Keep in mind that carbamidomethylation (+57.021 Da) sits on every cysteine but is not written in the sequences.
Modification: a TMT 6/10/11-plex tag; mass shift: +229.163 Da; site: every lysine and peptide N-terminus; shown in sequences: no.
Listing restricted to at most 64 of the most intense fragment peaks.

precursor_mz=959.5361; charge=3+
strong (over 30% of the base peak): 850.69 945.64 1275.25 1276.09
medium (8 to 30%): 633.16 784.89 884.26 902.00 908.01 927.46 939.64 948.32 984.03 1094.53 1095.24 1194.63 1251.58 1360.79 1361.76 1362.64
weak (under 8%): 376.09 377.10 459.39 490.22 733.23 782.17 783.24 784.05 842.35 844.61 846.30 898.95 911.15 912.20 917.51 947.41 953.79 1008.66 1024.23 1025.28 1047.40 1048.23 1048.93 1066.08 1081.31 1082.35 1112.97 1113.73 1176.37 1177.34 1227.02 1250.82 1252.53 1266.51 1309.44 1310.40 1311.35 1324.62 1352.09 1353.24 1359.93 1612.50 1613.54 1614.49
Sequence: FLYEELGLDSTDAFEALKK
Probability correct: 99%
Elemental formula: C125[13C]12H213N24[15N]3O39; Explained intensity: 23%; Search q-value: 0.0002; From protein: Prolyl endopeptidase-like (Prepl, Q8C167); Position in protein: 703-721; Stretches of unproven order: Y3-E4, G7-L8, S10-D12, A13-E15, A16-K18
Annotation: 376.09 [y1], 459.39 [y4^2], 490.22 [b2], 633.16 [y7^2], 784.89 [y10^2], 917.51 [y4], 927.46 [y13^2], 984.03 [y14^2], 1048.23 [y15^2], 1194.63 [b8], 1250.82 [y18^2], 1251.58 [b18^2], 1361.76 [y8-H2O], 1362.64 [y8-H2O M+1]

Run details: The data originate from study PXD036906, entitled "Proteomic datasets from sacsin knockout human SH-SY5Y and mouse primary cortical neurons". Source organism: Mus musculus. Digestion enzyme: trypsin. The technique used to fragment the peptides was CID. Fragment masses are of low resolution, good to about 0.5 m/z.